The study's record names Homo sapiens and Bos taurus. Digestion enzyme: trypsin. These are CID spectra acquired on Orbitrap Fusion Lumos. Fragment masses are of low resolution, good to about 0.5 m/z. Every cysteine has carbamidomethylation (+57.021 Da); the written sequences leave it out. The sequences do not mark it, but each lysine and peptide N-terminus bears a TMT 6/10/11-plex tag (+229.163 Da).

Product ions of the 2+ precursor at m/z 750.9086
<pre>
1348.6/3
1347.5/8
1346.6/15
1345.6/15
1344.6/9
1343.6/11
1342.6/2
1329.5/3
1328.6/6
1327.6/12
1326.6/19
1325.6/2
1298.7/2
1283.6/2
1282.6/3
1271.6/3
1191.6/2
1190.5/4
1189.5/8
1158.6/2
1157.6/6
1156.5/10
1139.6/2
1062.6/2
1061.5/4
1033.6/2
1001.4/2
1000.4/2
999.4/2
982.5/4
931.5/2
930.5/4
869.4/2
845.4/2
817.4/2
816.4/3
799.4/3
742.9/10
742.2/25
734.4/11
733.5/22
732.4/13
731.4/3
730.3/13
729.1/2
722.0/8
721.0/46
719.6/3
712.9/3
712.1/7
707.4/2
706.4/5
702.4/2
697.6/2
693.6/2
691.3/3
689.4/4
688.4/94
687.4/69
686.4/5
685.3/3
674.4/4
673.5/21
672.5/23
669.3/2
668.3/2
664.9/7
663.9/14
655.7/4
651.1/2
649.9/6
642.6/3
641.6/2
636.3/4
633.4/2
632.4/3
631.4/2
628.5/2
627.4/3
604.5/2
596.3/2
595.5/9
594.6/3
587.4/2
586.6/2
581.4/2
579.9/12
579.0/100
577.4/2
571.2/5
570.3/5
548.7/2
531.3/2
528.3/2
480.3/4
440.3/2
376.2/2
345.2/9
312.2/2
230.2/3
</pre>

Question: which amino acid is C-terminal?
Arginine (R)

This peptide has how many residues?
It has 8 residues.

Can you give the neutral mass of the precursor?
In daltons, 1499.803, from (m/z − 1.00728) × 2.

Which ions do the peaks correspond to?
440.3 → y3+ +QHR
1156.5 → y7+
579.0 → y7++
345.2 → b1+ +D
702.4 → b2+ +K
816.4 → b3+ +N
930.5 → b4+ +N
1061.5 → b5+ +M
1189.5 → b6+ +Q
595.5 → b6++
1326.6 → b7+ +H
663.9 → b7++
742.2 → prec-H2O++
817.4 → b3+ iso1
931.5 → b4+ iso1
1062.6 → b5+ iso1
1157.6 → y7+ iso1
1190.5 → b6+ iso1
1327.6 → b7+ iso1

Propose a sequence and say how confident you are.
DKNNMQHR, 99%

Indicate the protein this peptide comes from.
Heterogeneous nuclear ribonucleoprotein H3 (HNRNPH3, P31942, Homo sapiens), residues 254 to 261; number of other genes with the same peptide: 1.

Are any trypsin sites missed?
1, C-terminal to K2.

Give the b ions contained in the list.
b1, b2, b3, b4, b5, b6 and b7.

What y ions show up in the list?
y3 and y7.